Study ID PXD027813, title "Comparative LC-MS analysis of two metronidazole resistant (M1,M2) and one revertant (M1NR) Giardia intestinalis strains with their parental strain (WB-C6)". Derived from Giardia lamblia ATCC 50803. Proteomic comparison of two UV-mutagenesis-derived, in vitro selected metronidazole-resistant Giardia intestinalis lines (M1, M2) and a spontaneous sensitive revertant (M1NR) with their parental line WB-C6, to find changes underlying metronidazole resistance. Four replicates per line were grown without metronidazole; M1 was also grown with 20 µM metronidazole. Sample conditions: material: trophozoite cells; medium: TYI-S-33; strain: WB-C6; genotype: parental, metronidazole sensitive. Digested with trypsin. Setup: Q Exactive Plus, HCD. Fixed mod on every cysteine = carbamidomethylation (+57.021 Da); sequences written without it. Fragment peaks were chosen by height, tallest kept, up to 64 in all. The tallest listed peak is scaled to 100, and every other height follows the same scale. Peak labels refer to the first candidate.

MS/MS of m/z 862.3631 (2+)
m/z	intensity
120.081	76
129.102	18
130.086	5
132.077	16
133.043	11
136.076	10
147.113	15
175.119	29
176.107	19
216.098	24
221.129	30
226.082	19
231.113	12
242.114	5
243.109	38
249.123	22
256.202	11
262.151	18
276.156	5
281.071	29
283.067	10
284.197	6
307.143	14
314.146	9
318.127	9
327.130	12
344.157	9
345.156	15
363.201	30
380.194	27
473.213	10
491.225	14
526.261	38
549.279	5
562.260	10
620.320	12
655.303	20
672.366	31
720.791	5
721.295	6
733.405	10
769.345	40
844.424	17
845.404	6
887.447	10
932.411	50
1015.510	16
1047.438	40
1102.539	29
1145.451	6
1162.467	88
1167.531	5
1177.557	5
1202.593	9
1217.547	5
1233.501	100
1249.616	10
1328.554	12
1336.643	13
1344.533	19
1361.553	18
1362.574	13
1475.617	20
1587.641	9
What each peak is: y10 at 1233.50, y9 at 1162.47, F immonium at 120.08, y7 at 932.41, y6 at 769.35, y8 at 1047.44, internal NQ at 243.11, y4 at 526.26, a2 at 221.13, y3 at 363.20, y1 at 175.12, internal TN at 216.10, b2 at 249.12, y5 at 655.30, y12 at 1475.62, y11-NH3 at 1344.53, y2 at 262.15, b3-H2O at 345.16, b4 at 491.23, b2-H2O at 231.11, Y immonium at 136.08, b4-H2O at 473.21, b5 at 562.26, internal TNQ at 344.16, internal NQA at 314.15, y9-NH3 at 1145.45
Assignment: FTNQADDYNEYTSR, probability 99%
Modified residues: none; Precursor error: -0.3 ppm; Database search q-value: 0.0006; Protein match: Ankyrin repeat protein 1 (GL50803_0017096, A8BPH5); Organism: Giardia intestinalis; Specificity: one end was not made by the enzyme; Order not shown by the fragments: F1-T2, N3-Q4